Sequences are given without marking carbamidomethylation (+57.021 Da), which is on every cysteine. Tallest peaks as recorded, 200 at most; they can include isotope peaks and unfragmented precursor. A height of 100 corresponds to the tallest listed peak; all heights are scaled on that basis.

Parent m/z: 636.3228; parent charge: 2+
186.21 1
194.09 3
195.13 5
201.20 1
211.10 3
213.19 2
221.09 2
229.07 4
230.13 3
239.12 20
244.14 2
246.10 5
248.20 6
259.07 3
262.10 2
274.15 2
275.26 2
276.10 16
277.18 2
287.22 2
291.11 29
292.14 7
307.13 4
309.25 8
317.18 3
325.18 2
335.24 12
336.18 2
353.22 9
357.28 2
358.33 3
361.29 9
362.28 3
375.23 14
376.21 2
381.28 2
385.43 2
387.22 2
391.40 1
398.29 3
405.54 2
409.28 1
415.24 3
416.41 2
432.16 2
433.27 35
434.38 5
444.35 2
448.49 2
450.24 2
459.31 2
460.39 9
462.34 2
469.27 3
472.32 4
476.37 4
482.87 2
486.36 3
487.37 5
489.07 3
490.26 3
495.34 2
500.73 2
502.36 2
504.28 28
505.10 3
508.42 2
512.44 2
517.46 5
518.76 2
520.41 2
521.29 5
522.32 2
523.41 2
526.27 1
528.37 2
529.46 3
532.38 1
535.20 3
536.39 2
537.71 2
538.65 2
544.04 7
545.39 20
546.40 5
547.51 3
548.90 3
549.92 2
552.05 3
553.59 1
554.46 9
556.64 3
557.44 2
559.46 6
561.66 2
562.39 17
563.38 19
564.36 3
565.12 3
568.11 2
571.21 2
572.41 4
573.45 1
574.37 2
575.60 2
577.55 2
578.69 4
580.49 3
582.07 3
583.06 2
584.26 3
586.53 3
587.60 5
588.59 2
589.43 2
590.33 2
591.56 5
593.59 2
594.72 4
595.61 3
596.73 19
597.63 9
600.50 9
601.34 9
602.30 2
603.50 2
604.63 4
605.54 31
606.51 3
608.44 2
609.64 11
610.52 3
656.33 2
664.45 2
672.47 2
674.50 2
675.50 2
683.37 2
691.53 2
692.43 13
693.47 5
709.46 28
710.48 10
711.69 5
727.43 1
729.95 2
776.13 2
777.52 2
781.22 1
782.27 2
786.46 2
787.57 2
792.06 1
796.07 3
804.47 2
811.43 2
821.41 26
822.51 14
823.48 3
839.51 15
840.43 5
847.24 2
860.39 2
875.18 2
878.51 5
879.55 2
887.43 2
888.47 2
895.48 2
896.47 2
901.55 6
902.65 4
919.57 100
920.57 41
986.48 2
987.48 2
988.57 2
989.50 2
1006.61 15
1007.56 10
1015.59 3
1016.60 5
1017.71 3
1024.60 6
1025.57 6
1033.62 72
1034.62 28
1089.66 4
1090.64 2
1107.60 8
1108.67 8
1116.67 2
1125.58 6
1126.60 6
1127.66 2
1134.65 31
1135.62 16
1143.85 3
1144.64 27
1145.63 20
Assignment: HTNPIFEGQTK (secure)
PTMs: none; Molecular formula: C56H86N16O18; Taxon: Mesomycoplasma hyopneumoniae; Measured neutral mass: 1270.631 Da; Residues whose order the peaks leave open: none
Peak annotations: 239.12 -> b2, 248.20 -> y2, 335.24 -> b3-H2O, 353.22 -> b3, 358.33 -> y3-H2O, 433.27 -> y4, 434.38 -> y4+i, 450.24 -> b4, 460.39 -> y8(2+), 545.39 -> b5-H2O, 562.39 -> y5, 563.38 -> b5, 564.36 -> b5+i, 692.43 -> b6-H2O or y6-NH3, 709.46 -> y6, 710.48 -> b6, 821.41 -> b7-H2O, 822.51 -> y7, 823.48 -> y7+i, 839.51 -> b7, 840.43 -> b7+i, 878.51 -> b8-H2O, 896.47 -> b8, 901.55 -> y8-H2O, 902.65 -> y8-H2O+i, 919.57 -> y8, 920.57 -> y8+i, 1006.61 -> b9-H2O, 1015.59 -> y9-H2O, 1016.60 -> y9-NH3, 1017.71 -> y9-NH3+i, 1024.60 -> b9, 1033.62 -> y9, 1034.62 -> y9+i, 1107.60 -> b10-H2O, 1116.67 -> y10-H2O, 1125.58 -> b10, 1126.60 -> b10+i, 1134.65 -> y10, 1135.62 -> y10+i

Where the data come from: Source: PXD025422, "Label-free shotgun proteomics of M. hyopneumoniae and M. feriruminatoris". Species in the dataset: Mesomycoplasma hyopneumoniae 232 and Mycoplasma feriruminatoris. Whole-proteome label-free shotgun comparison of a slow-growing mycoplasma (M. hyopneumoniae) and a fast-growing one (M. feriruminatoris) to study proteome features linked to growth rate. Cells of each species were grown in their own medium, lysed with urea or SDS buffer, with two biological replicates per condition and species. Recorded for this sample: strain: 232; material: cells; medium: Hayflick medium without glucose with 0.5% sodium pyruvate; time: 48 h growth. Digestion of the proteins employed trypsin. Instrument: LTQ Orbitrap Velos; fragmentation: CID. Fragment masses are of low resolution, good to about 0.5 m/z.